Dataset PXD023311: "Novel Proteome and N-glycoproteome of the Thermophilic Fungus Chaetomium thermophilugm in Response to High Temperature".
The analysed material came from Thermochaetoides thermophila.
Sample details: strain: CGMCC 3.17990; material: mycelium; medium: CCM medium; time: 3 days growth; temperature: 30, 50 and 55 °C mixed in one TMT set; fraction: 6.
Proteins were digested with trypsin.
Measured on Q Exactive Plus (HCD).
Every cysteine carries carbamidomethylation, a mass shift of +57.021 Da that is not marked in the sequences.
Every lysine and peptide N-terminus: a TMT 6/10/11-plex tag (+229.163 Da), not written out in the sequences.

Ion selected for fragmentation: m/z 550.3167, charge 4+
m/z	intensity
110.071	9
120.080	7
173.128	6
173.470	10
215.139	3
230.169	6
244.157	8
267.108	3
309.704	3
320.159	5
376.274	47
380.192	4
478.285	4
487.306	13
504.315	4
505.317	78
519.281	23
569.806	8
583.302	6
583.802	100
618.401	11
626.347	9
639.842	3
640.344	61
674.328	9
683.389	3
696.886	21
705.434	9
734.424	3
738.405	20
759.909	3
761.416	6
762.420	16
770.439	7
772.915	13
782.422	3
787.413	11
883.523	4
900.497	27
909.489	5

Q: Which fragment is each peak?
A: 376.274 -> y1 +K; 505.317 -> y2 +E; 618.401 -> y3 +L; 309.704 -> y3(2+); 705.434 -> y4 +S; 674.328 -> b4; 787.413 -> b5 +L; 900.497 -> b6 +L; 519.281 -> b7(2+) +H; 583.802 -> b8(2+) +E; 640.344 -> b9(2+) +I; 696.886 -> b10(2+) +I; 487.306 -> y2-H2O; 244.157 -> y2-H2O(2+); 738.405 -> b11-H2O(2+); 215.139 -> internal-IT; 267.108 -> internal-HE; 380.192 -> internal-LHE; 110.071 -> immonium H; 230.169 -> intact tag

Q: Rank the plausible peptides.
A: NNTDLLHEIITSLEK
P(correct): 99%

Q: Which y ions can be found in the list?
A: y1, y2, y3 and y4.